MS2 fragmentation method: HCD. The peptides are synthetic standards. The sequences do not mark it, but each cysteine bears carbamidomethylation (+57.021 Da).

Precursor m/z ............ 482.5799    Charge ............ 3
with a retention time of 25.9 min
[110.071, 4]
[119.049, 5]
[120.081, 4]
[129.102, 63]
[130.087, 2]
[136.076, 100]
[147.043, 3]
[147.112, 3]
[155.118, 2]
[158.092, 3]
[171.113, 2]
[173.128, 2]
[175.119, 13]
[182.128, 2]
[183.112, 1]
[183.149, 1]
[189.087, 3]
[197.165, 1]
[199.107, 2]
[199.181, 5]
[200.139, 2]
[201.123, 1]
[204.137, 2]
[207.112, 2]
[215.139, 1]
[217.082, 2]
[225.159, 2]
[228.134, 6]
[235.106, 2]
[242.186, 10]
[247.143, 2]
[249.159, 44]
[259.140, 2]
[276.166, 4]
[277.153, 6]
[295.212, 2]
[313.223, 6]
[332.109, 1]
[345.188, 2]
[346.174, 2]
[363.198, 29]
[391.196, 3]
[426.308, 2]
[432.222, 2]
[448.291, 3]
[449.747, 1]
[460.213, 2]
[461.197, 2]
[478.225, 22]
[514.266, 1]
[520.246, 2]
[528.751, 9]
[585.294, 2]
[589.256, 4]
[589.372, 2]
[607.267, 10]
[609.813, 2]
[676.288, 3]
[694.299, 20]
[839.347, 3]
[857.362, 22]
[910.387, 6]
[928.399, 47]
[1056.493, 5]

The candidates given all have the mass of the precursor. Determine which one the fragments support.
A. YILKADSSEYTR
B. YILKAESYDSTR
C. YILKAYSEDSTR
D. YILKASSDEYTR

Best fit: C

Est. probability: 99%
Assignments: 175.12 -> y1, 276.17 -> y2, 363.20 -> y3, 478.23 -> y4, 607.27 -> y5, 694.30 -> y6, 857.36 -> y7, 928.40 -> y8, 1056.49 -> y9, 528.75 -> y9++, 585.29 -> y10++, 277.15 -> b2, 589.37 -> b5, 158.09 -> y1-NH3, 345.19 -> y3-H2O, 346.17 -> y3-NH3, 460.21 -> y4-H2O, 461.20 -> y4-NH3, 589.26 -> y5-H2O, 676.29 -> y6-H2O, 839.35 -> y7-H2O, 910.39 -> y8-H2O, 249.16 -> a2, 189.09 -> internal ST, 200.14 -> internal KA, 207.11 -> internal AY-CO, 217.08 -> internal SE, 235.11 -> internal AY, 242.19 -> internal LK, 313.22 -> internal LKA, 332.11 -> internal SED, 426.31 -> internal ILKA, 136.08 -> imm(Y)